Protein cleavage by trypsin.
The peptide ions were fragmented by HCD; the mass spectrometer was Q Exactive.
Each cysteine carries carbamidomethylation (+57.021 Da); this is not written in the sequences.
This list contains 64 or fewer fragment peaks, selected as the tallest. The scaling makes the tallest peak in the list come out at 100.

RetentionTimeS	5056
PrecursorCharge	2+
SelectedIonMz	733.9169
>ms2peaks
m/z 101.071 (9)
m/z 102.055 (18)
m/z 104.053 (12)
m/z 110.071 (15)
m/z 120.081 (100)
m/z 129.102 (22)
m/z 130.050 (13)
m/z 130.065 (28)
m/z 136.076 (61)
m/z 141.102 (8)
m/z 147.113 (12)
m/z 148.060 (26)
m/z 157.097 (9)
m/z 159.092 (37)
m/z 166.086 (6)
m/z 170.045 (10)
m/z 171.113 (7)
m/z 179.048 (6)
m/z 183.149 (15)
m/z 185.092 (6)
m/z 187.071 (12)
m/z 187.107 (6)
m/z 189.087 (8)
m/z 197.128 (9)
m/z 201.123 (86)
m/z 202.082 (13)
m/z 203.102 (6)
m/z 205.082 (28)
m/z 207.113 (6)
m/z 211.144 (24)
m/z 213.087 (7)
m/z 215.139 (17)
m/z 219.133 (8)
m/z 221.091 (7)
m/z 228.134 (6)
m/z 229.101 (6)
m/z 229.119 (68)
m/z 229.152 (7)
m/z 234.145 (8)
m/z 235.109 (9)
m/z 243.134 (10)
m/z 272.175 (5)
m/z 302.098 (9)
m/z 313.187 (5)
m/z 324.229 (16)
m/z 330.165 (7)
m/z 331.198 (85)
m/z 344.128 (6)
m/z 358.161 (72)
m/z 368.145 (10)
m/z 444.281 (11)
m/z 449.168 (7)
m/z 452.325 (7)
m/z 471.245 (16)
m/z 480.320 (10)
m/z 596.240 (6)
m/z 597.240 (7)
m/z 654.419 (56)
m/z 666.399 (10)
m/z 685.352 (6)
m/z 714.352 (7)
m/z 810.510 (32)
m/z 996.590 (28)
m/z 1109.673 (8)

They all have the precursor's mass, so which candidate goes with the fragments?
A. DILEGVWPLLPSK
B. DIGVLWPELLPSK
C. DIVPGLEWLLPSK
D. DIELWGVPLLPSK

D (DIELWGVPLLPSK). b and y ions with a match: 8 for A, 5 for B, 5 for C and 12 for D.

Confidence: 99%
Fragment annotation:
- immonium E, 102.06
- y1-H2O, 129.10
- y1, 147.11
- int GV, 157.10
- immonium W, 159.09
- int PL-CO, 183.15
- int PS, 185.09
- int VP, 197.13
- a2, 201.12
- int PL, 211.14
- int IE-CO, 215.14
- b2, 229.12
- y2, 234.15
- int IE, 243.13
- y3-H2O, 313.19
- int PLL, 324.23
- a3, 330.17
- y3, 331.20
- b3, 358.16
- y4, 444.28
- b4, 471.25
- y6, 654.42
- b6, 714.35
- y8, 810.51
- y9, 996.59
- y10, 1109.67